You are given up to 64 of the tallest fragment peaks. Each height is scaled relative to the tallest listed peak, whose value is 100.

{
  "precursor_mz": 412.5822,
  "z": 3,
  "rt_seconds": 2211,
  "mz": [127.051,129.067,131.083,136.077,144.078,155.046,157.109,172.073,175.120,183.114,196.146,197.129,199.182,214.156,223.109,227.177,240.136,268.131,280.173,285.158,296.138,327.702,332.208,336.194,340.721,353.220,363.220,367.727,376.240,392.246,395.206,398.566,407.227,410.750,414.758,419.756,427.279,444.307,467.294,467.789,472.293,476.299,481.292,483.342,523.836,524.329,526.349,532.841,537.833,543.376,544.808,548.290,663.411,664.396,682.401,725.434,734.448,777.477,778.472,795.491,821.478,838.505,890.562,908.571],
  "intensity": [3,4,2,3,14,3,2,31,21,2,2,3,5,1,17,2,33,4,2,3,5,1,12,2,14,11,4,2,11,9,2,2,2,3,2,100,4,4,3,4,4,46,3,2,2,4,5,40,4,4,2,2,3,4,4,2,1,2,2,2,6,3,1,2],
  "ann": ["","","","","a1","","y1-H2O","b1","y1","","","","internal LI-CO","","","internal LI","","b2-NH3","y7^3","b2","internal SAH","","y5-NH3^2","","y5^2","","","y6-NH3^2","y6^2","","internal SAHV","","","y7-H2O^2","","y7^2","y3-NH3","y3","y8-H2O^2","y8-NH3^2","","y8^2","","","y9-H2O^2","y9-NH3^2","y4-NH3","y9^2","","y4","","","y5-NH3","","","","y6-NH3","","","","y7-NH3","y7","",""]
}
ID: (+43.01)-QLISAHVLRR, probable
PTMs: carbamylation on the N-terminus
Formula: C53H94N20O14
Share of listed intensity explained: 72%

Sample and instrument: Proteins were digested with trypsin. The measurements used Orbitrap Exploris 480 as the mass spectrometer and HCD for fragmentation.